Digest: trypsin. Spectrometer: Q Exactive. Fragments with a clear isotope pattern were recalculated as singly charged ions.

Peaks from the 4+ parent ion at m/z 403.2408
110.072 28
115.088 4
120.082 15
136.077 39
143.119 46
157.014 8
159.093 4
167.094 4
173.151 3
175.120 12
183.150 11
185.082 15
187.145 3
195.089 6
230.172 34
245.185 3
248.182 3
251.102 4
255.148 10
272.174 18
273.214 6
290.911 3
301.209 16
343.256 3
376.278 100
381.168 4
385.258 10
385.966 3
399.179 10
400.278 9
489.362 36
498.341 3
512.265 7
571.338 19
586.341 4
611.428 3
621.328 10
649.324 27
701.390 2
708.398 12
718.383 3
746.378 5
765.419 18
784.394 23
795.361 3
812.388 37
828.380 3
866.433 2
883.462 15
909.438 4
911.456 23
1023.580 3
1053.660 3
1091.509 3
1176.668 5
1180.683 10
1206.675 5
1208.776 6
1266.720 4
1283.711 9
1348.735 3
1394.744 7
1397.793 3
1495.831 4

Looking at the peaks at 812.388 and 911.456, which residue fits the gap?
Observed difference: 99.068. Matching residue: valine (V). Residue mass: 99.068.

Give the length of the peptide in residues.
It contains 11 residues.

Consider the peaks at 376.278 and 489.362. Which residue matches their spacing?
The gap amounts to 113.084; the matching residue is leucine or isoleucine (L/I) at residue mass 113.084.

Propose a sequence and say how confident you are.
1) FNHIHYVPILK[TMT6plex] [secure]

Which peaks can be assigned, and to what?
y1 (376.278); y2 (489.362); y2++ (245.185); b3 (399.179); b4 (512.265); b5 (649.324); b6 (812.388); b7 (911.456); b3-H2O (381.168); b6-NH3 (795.361); a5 (621.328); a6 (784.394); a7 (883.462); imm H (110.072); imm F (120.082); imm Y (136.077); intact tag (230.172)

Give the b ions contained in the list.
b3, b4, b5, b6 and b7.

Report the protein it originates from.
Beta protein (H16_A0011, Q0KFQ8), residues 48 to 58.

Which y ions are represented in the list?
y1 and y2.

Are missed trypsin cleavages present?
None.